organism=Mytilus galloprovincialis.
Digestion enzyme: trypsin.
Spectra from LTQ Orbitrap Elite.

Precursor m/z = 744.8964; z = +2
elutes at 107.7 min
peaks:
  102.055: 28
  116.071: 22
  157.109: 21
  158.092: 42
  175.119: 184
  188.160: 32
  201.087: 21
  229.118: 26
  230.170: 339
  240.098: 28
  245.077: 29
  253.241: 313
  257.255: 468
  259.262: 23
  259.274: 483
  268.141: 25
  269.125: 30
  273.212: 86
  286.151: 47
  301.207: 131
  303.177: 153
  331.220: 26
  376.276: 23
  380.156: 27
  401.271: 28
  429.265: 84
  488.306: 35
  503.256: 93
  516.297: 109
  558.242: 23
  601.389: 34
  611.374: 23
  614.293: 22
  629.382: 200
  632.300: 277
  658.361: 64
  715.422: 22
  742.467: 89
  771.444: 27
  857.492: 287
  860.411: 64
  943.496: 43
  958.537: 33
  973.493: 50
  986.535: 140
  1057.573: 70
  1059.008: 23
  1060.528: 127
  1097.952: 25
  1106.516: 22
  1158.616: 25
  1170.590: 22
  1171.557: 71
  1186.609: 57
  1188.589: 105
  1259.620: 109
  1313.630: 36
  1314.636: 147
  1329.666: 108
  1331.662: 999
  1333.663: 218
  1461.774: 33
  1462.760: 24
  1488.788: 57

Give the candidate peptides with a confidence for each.
[TMT6plex]-AQSLIDEAEQR
Reliability: 0.99
Could also be: n/a

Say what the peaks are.
102.055: imm E
157.109: y1-H2O
158.092: y1-NH3
175.119: y1
230.170: tag ion
273.212: a1
286.151: y2-NH3
301.207: b1
303.177: y2
401.271: a2
429.265: b2
488.306: a3
503.256: y4
516.297: b3
601.389: a4
611.374: b4-H2O
614.293: y5-H2O
629.382: b4
632.300: y5
742.467: b5
857.492: b6
860.411: y7
958.537: a7
973.493: y8
986.535: b7
1057.573: b8
1060.528: y9
1158.616: a9
1171.557: y10-NH3
1186.609: b9
1188.589: y10
1488.788: p

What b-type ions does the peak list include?
b1, b2, b3, b4, b5, b6, b7, b8 and b9.

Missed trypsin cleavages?
Count: 0.

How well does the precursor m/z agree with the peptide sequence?
Referenced to the computed m/z of 744.8964, the error is 0.0 ppm.

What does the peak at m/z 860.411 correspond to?
At m/z 860.411 the ion is y7, which denotes the last 7 residues (IDEAEQR), charge 1+.